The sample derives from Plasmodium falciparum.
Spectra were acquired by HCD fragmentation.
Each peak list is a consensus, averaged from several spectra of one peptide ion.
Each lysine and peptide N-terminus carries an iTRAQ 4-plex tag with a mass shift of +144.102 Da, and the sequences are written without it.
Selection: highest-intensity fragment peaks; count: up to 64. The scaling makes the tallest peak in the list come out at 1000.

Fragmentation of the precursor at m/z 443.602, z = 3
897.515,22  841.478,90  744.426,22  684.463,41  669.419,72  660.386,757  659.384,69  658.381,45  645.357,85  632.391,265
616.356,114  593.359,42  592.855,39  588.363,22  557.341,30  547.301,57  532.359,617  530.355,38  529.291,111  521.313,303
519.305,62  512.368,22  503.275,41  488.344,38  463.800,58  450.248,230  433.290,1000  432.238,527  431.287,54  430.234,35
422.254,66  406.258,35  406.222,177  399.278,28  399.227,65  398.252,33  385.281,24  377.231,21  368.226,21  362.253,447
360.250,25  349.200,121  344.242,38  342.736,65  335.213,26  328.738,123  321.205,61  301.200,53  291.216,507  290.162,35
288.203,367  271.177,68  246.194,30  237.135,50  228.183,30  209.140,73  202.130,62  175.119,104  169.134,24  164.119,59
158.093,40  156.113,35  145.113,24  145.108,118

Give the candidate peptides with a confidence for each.
GFTPLHVAAK (secure, 99%)

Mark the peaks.
145.108 (intact tag), 202.130 (b1), 209.140 (int. HV-CO), 237.135 (int. HV), 291.216 (y1), 321.205 (a2), 335.213 (y5 2+), 344.242 (y2-H2O), 349.200 (b2), 362.253 (y2), 399.227 (b6 2+), 422.254 (a3), 432.238 (b3-H2O), 433.290 (y3), 450.248 (b3), 519.305 (a4), 529.291 (b4-H2O), 532.359 (y4), 547.301 (b4), 632.391 (a5), 660.386 (b5), 669.419 (y5)